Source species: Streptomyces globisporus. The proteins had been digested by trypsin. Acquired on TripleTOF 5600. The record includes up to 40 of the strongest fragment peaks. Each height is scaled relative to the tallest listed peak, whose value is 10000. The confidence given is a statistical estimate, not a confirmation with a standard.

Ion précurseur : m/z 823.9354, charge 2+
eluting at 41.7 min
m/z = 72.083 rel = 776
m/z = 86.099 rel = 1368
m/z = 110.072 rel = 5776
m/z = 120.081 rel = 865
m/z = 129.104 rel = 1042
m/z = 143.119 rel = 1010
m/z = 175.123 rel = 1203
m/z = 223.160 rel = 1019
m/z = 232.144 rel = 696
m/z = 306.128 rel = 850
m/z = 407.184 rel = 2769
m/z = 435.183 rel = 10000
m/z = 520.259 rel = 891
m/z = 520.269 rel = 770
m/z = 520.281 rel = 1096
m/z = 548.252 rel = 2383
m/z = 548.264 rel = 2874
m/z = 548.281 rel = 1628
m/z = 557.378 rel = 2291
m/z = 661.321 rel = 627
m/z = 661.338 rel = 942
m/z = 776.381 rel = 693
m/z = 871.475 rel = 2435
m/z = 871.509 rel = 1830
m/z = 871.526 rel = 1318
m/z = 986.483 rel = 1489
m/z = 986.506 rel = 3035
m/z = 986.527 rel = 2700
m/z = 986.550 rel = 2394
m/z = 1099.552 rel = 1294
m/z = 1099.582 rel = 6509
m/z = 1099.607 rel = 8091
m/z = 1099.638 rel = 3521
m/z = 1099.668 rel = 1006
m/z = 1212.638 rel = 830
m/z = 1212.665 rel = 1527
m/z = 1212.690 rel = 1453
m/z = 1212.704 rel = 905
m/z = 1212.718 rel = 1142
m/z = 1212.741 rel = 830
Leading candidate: (pyro)-QWHIIDAQDIVLGR (probable, 90%)
Mods: cyclisation to pyroglutamate on the N-terminus | Molecular formula: C75H115N21O21 | Intensity explained: 51% | Backbone bonds with an ion: 6 of 13 | Observed mass: 1645.856 Da
Fragment assignments:
m/z = 72.083 rel = 776 annotation = imm(V)
m/z = 86.099 rel = 1368 annotation = imm(L/I)
m/z = 110.072 rel = 5776 annotation = imm(H)
m/z = 120.081 rel = 865 annotation = ?
m/z = 129.104 rel = 1042 annotation = ?
m/z = 143.119 rel = 1010 annotation = ?
m/z = 175.123 rel = 1203 annotation = ?
m/z = 223.160 rel = 1019 annotation = ?
m/z = 232.144 rel = 696 annotation = y2+
m/z = 306.128 rel = 850 annotation = ?
m/z = 407.184 rel = 2769 annotation = a3+
m/z = 435.183 rel = 10000 annotation = b3+
m/z = 520.259 rel = 891 annotation = ?
m/z = 520.269 rel = 770 annotation = a4+
m/z = 520.281 rel = 1096 annotation = ?
m/z = 548.252 rel = 2383 annotation = ?
m/z = 548.264 rel = 2874 annotation = b4+
m/z = 548.281 rel = 1628 annotation = ?
m/z = 557.378 rel = 2291 annotation = y5+
m/z = 661.321 rel = 627 annotation = ?
m/z = 661.338 rel = 942 annotation = b5+
m/z = 776.381 rel = 693 annotation = b6+
m/z = 871.475 rel = 2435 annotation = ?
m/z = 871.509 rel = 1830 annotation = y8+
m/z = 871.526 rel = 1318 annotation = ?
m/z = 986.483 rel = 1489 annotation = ?
m/z = 986.506 rel = 3035 annotation = ?
m/z = 986.527 rel = 2700 annotation = y9+
m/z = 986.550 rel = 2394 annotation = ?
m/z = 1099.552 rel = 1294 annotation = ?
m/z = 1099.582 rel = 6509 annotation = ?
m/z = 1099.607 rel = 8091 annotation = y10+
m/z = 1099.638 rel = 3521 annotation = ?
m/z = 1099.668 rel = 1006 annotation = ?
m/z = 1212.638 rel = 830 annotation = ?
m/z = 1212.665 rel = 1527 annotation = ?
m/z = 1212.690 rel = 1453 annotation = y11+
m/z = 1212.704 rel = 905 annotation = ?
m/z = 1212.718 rel = 1142 annotation = ?
m/z = 1212.741 rel = 830 annotation = ?